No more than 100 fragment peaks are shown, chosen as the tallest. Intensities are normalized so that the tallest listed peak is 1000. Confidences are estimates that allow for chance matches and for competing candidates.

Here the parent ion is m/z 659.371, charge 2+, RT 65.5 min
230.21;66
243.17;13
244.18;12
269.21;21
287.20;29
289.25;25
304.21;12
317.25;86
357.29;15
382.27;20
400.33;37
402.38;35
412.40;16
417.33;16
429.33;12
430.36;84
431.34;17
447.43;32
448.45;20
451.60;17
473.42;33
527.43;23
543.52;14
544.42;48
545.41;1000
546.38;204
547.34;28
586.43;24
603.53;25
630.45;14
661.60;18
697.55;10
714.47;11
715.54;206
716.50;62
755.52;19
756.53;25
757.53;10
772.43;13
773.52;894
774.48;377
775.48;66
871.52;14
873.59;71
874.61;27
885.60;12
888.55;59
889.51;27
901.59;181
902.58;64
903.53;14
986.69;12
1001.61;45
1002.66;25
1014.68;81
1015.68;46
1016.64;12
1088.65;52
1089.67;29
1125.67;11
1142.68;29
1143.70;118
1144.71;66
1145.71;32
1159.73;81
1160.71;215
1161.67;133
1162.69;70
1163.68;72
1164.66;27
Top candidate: [+229.1629]-SLDLGWLER [0.99]
Modified residues: a TMT 6/10/11-plex tag on the N-terminus
Molecular formula: C57[13C]4H97N14[15N]O17
Cleavages seen: 7 of 8
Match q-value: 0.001
Measured neutral mass: 1316.727 Da
Identified fragments: y2 +ER 304.21 | y3 +L 417.33 | y4 +W 603.53 | y6 +LG 773.52 | y7 +D 888.55 | y8 +L 1001.61 | b1 +[+229.1629]-S 317.25 | b2 +L 430.36 | b3 +D 545.41 | b5 +LG 715.54 | b6 +W 901.59 | b7 +L 1014.68 | b8 +E 1143.70 | y2-NH3 287.20 | y3-NH3 400.33 | y4-NH3 586.43 | y6-NH3 756.53 | b3-H2O 527.43 | a1 289.25 | a2 402.38 | a6 873.59 | b2+i 431.34 | b3+i 546.38 | b5+i 716.50 | y6-NH3+i 757.53 | y6+i 774.48 | y7+i 889.51 | b6+i 902.58 | y8+i 1002.66 | b7+i 1015.68 | b8+i 1144.71

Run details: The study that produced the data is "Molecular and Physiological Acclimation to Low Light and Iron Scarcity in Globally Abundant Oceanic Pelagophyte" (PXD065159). The sample was taken from Pelagomonas calceolata. Conditions of this sample: strain: CCMP1756; material: cells; medium: Aquil synthetic seawater; mixed conditions: iron replete, deplete and resupply at high and low light, day and night, plus pooled reference; fraction: 3. The peptides result from digestion with trypsin. Acquisition details: instrument LTQ Orbitrap Velos, fragmentation CID. Fragments were measured at unit resolution, so match them within 0.5 m/z.